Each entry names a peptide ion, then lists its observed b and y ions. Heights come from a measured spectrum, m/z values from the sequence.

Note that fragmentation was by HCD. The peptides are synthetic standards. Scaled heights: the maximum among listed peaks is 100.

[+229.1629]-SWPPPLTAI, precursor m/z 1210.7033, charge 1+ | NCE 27
317.202=2 b1
503.282=28 b2
514.324=2 y5
600.334=8 b3
611.376=13 y6
697.387=1 b4
708.429=100 y7
894.508=10 y8
907.524=6 b6
1008.572=9 b7
1079.609=5 b8

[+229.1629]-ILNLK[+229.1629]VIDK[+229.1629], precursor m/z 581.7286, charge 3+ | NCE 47
343.254=74 b1
376.276=100 y1
456.338=30 b2
491.303=29 y2
520.865=26 b5²⁺
530.860=6 y5²⁺
570.381=55 b3
587.402=8 y6²⁺
604.387=36 y3
644.424=5 y7²⁺
683.465=21 b4
684.455=18 b8²⁺
700.966=8 y8²⁺
703.455=32 y4
1060.713=4 y5

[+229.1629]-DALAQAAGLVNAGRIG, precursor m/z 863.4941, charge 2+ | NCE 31
189.123=4 y2
345.197=88 b1
402.246=14 y4
416.234=70 b2
473.283=14 y5
529.318=100 b3
587.326=26 y6
600.355=71 b4
686.394=20 y7
691.399=2 y15²⁺
728.414=60 b5
769.436=86 b14²⁺
799.451=56 b6
825.978=34 b15²⁺
856.500=50 y9
870.488=43 b7
927.537=71 y10
998.574=45 y11
1040.594=22 b9
1126.633=36 y12
1139.662=18 b10
1197.670=55 y13
1253.705=7 b11
1310.754=23 y14
1324.742=4 b12
1381.791=35 y15

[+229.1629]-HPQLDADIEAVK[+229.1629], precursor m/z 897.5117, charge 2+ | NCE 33
367.229=100 b1
376.276=24 y1
475.344=6 y2
546.381=15 y3
592.340=9 b3
675.424=10 y4
714.401=11 y11²⁺
788.508=18 y5
820.451=13 b5
974.572=19 y7
1006.516=10 b7
1089.599=11 y8
1202.683=6 y9
1248.642=8 b9
1427.794=69 y11

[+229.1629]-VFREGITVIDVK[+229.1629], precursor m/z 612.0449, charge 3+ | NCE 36
316.708=8 b3²⁺
329.239=8 b1
352.231=1 y4²⁺
376.276=38 y1
381.229=5 b4²⁺
409.740=8 b5²⁺
452.289=12 y6²⁺
466.282=5 b6²⁺
475.344=83 y2
516.806=30 b7²⁺
566.340=30 b8²⁺
590.371=71 y3
622.882=19 b9²⁺
632.408=2 b3
679.914=5 y10²⁺
680.395=100 b10²⁺
703.455=47 y4
729.930=9 b11²⁺
753.448=9 y11²⁺
761.451=1 b4
818.472=4 b5
903.571=15 y6
931.556=4 b6
1032.604=9 b7
1073.677=4 y8
1131.672=10 b8
1244.756=4 b9
1359.783=19 b10
1458.852=4 b11